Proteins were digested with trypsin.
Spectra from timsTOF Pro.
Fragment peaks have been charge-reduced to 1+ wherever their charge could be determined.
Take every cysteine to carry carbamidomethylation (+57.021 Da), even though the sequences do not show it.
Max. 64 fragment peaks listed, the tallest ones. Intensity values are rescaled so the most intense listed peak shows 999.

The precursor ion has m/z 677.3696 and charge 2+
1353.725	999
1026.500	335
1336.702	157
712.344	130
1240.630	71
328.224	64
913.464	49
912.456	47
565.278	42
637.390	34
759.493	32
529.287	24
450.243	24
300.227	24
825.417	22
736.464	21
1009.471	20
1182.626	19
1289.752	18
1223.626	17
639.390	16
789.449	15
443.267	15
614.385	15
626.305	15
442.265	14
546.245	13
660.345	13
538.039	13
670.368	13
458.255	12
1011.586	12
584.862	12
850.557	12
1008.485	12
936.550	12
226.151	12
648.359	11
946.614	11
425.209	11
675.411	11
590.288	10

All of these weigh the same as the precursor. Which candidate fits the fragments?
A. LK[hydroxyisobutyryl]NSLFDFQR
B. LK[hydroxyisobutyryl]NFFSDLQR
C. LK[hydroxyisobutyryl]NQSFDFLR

Answer: A

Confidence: 0.90
Explained peaks: 300.227 (a(2)), 328.224 (b(2)), 442.265 (b(3)), 450.243 (y(3)), 565.278 (y(4)), 712.344 (y(5)), 789.449 (b(6)), 825.417 (y(6)), 912.456 (y(7)), 913.464 (y(7) 13C), 1008.485 (y(8)-H2O), 1009.471 (y(8)-NH3), 1026.500 (y(8)), 1223.626 (y(9)-NH3), 1240.630 (y(9))